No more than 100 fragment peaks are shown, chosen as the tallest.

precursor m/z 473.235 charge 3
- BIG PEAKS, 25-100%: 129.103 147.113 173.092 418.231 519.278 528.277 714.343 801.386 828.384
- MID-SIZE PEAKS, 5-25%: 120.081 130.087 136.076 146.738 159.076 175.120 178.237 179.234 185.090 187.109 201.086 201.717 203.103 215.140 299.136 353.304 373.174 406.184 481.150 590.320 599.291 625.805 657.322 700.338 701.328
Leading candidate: IREEEGNATEAAK
Certainty: 99%
Explained intensity: 59%
Precursor neutral mass: 1416.683 Da
Labelled peaks:
y1: 147.11
y4: 418.23
y5: 519.28
y6: 590.32
b4: 528.28
b5: 657.32
b6: 714.34
b7: 828.38
y1-H2O: 129.10
y1-NH3: 130.09
b7-NH3(2+): 406.18
int AT: 173.09
int EA: 201.09
int ATEA: 373.17

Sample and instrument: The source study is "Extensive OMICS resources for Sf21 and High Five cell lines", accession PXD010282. The study's record names Spodoptera frugiperda and Trichoplusia ni. Recorded for this sample: strain: High Five; material: cells; extract: tryptic peptides, high pH reversed-phase prefractionated; method: MaxQuant Andromeda peak list, HCD FTMS. Proteins were subjected to digestion with trypsin. Fragment m/z values are singly charged equivalents where a charge could be assigned, and as recorded otherwise.